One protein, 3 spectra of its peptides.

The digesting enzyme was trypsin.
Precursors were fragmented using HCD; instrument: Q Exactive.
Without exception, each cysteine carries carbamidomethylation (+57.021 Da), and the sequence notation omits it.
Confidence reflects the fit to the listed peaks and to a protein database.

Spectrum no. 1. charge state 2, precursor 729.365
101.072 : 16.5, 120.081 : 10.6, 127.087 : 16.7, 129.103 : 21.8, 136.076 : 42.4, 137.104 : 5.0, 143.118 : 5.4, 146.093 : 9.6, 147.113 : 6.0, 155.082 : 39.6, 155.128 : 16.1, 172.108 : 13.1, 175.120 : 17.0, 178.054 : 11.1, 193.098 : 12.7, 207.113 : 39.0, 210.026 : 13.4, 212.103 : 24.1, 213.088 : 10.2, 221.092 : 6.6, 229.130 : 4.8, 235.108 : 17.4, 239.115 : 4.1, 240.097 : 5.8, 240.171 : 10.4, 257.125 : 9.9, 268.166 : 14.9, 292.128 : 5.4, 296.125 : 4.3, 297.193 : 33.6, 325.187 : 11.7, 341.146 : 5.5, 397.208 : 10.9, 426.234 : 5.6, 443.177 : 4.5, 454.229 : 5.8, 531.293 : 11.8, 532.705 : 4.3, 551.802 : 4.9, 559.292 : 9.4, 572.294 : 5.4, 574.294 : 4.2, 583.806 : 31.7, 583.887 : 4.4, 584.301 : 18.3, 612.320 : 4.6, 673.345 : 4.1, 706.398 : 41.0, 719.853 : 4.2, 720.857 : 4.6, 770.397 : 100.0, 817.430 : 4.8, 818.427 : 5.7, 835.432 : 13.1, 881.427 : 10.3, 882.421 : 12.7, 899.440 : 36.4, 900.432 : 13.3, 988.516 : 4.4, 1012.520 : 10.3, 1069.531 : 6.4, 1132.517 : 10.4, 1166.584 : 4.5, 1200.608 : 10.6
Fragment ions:
* 127.09 = int. GP-28
* 136.08 = imm. Y
* 155.08 = int. GP
* 155.13 = y1
* 193.10 = int. YG-28
* 207.11 = a2
* 212.10 = int. GPG
* 221.09 = int. YG
* 235.11 = b2
* 268.17 = int. PGI
* 292.13 = b3
* 325.19 = int. GPGI
* 397.21 = int. PGIE
* 531.29 = a6
* 551.80 = y11-64(2+)
* 559.29 = b6
* 572.29 = y5
* 583.81 = y11(2+)
* 612.32 = y12(2+)
* 673.35 = y6
* 706.40 = y7-64
* 720.86 = precursor-17(2+)
* 770.40 = y7
* 881.43 = y8-18
* 882.42 = y8-17
* 899.44 = y8
* 1012.52 = y9
* 1069.53 = y10
* 1166.58 = y11
Sequence: AYGPGIEPTGNM(ox)VK(+8)
Confidence in the match: very strong, 99%

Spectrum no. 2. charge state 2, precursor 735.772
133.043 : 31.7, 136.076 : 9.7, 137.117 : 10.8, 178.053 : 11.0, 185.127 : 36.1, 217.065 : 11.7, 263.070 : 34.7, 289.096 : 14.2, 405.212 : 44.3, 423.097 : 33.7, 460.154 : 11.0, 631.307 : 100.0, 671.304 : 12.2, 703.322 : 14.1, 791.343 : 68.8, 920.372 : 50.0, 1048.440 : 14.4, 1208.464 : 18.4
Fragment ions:
* 133.04 = imm. C(cam)
* 136.08 = imm. Y
* 185.13 = y1
* 263.07 = b2
* 289.10 = int. CQ
* 405.21 = y3
* 423.10 = b3
* 631.31 = y5
* 791.34 = y6
* 1048.44 = y8
* 1208.46 = y9
Sequence: M(ox)DCQECPEGYR(+10)
Confidence in the match: very strong, 99%

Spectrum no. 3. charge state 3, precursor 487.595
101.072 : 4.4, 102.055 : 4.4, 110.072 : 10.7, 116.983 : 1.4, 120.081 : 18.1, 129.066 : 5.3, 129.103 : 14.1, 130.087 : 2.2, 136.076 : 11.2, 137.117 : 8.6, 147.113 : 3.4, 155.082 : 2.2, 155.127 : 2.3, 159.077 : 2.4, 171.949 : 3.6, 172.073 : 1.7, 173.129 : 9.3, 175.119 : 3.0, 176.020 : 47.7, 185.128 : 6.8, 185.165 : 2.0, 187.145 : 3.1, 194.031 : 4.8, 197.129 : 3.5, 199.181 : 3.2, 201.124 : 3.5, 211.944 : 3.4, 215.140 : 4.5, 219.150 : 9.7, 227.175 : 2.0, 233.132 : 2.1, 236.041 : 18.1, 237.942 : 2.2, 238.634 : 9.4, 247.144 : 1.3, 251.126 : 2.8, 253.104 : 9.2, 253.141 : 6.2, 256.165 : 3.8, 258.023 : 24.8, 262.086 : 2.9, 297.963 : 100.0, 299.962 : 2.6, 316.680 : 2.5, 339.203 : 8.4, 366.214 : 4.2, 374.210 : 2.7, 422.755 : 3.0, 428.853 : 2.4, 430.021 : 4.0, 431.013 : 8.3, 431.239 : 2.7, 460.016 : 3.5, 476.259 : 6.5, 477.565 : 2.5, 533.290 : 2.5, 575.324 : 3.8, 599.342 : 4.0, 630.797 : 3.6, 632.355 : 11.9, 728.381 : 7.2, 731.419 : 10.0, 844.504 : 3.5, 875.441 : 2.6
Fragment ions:
* 101.07 = a2
* 110.07 = imm. H
* 129.07 = b2
* 185.13 = y1
* 238.63 = y4(2+)
* 316.68 = y6(2+)
* 339.20 = y3
* 366.21 = y7(2+)
* 422.76 = y8(2+)
* 476.26 = y4
* 575.32 = y5
* 632.36 = y6
* 731.42 = y7
* 844.50 = y8
Sequence: AGNNM(ox)LLVGVHGPR(+10)
Confidence in the match: very strong, 99%

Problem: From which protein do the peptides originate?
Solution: Filamin-A (FLNA, P21333, Homo sapiens).